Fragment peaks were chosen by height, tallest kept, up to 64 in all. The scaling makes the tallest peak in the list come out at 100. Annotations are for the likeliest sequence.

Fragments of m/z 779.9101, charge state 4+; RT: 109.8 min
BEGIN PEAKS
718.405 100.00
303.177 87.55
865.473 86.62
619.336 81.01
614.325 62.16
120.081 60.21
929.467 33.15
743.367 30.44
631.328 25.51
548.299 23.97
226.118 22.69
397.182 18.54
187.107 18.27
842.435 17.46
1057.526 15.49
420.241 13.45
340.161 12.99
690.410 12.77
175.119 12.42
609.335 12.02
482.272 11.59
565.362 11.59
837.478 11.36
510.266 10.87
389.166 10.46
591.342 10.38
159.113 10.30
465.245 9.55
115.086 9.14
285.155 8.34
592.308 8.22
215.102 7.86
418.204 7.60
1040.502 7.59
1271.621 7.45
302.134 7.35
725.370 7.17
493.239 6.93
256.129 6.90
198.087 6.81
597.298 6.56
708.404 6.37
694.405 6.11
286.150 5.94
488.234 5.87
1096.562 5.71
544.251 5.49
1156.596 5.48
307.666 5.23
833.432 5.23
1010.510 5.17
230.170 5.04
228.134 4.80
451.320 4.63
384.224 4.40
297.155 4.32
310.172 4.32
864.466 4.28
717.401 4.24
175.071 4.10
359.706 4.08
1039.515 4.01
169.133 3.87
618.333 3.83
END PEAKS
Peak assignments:
- 120.081: Imm-F
- 159.113: int VS-CO
- 175.071: int SS
- 175.119: y1
- 187.107: int VS
- 215.102: int VD
- 226.118: int PQ
- 228.134: int VQ
- 285.155: int NGL
- 286.150: y2-NH3
- 302.134: int SVD
- 303.177: y2
- 307.666: y5++
- 340.161: int PQN
- 384.224: int NGLV
- 389.166: int SSVD
- 397.182: int PQNG
- 418.204: y3
- 420.241: b1
- 510.266: int PQNGL
- 548.299: b2
- 591.342: a3
- 597.298: y5-NH3
- 609.335: int PQNGLV
- 614.325: y5
- 619.336: b3
- 690.410: a4
- 718.405: b4
- 743.367: y6
- 837.478: a5
- 842.435: y7
- 865.473: b5
- 929.467: y8
- 1039.515: y9-H2O
- 1040.502: y9-NH3
- 1057.526: y9
- 1156.596: y10
- 1271.621: y11
Sequence: [TMTpro]-DQAVFPQNGLVVSSVDVQSVEPVDQR
Estimated confidence: 99%
Mods: a TMTpro tag on the N-terminus | Monoisotopic mass: 3115.6110 Da | Precursor mass error: +0.1 ppm | Explained intensity: 83% | Bond coverage: 15 of 25 | From protein: Major vault protein (MVP, Q14764) | Order not fixed by the main ion series: P6-V15, P22-V23

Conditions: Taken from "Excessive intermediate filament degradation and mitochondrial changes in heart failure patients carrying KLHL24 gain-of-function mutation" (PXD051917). The sample was taken from Homo sapiens. Protein cleavage by trypsin. Run on Orbitrap Exploris 480, fragmented with HCD.